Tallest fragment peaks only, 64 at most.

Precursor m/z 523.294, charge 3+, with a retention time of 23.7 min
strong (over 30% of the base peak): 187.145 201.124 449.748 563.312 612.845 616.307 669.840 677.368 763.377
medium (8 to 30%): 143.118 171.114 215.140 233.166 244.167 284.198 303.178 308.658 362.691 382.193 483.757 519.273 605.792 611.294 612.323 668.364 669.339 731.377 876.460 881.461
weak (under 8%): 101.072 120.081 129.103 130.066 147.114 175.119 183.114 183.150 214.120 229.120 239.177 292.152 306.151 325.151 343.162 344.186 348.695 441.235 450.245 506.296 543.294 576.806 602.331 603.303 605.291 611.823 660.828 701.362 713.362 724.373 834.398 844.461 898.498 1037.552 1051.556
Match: TLEVNIPAGVRDGAR - 99%
Molecular formula: C66H114N22O22
Theoretical neutral mass: 1566.8478 Da
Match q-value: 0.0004
Observed mass: 1566.860 Da
Residues whose order the peaks leave open: T1-L2, P7-D12, G13-A14
Peak assignments: y1 175.119, a2 187.145, b2 215.140, y3 303.178, EVN-H2O internal 325.151, EVN internal 343.162, b3 344.186, y9-NH3++ 441.235, y9++ 449.748, y10++ 506.296, y11++ 563.312, y12++ 612.845, y13-H2O++ 668.364, y13++ 677.368, y9-NH3 881.461, y9 898.498

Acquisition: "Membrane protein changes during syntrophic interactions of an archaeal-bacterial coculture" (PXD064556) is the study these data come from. Species in the dataset: Nitratidesulfovibrio vulgaris str. Hildenborough and Methanococcus maripaludis S2. Sample conditions: material: whole cells; medium: CCMA medium, anaerobic, 37 °C; time: stationary phase. Digestion protease: trypsin. Fragment spectra were generated by HCD and measured on Orbitrap Exploris 480.